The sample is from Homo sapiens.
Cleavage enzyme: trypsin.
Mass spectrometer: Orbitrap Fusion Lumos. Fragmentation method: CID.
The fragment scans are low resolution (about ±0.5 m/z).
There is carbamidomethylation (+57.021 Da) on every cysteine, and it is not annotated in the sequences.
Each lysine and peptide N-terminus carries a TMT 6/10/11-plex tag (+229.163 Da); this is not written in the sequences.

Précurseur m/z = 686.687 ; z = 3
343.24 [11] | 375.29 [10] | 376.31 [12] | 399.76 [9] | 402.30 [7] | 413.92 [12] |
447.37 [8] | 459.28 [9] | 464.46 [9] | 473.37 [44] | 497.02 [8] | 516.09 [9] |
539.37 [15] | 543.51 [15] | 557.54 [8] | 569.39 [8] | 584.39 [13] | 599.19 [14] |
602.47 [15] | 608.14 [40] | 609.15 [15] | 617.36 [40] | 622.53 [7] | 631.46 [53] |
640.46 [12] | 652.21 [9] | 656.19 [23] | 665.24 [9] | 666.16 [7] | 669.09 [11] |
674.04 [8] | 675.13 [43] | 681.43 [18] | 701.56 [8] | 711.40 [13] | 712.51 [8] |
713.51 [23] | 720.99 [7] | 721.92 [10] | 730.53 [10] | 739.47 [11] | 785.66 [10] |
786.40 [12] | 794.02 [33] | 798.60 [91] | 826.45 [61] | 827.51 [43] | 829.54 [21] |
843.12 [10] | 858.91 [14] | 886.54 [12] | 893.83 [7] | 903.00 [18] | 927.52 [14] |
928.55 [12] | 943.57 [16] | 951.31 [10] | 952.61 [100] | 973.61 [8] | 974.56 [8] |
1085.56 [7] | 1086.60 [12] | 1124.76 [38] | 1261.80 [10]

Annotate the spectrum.
y3 +FVH: 402.30
y4 +H: 539.37
y6 +SL: 739.47
y8 +TS: 927.52
y8++: 464.46
y10 +GT: 1085.56
y10++: 543.51
b1 +L: 343.24
b3 +PE: 569.39
b4 +A: 640.46
b5 +A: 711.40
b7 +DF: 973.61
b8++ +G: 516.09
b4-H2O: 622.53
b9-H2O++: 557.54
y7++ or b6++: 413.92
y7 or b6: 826.45
b5 13C: 712.51

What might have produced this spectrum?
LPEAADFGTTSSLHFVH, probability 0.99

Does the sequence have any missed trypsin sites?
No site was missed.

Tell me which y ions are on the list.
y3, y4, y6, y8 and y10.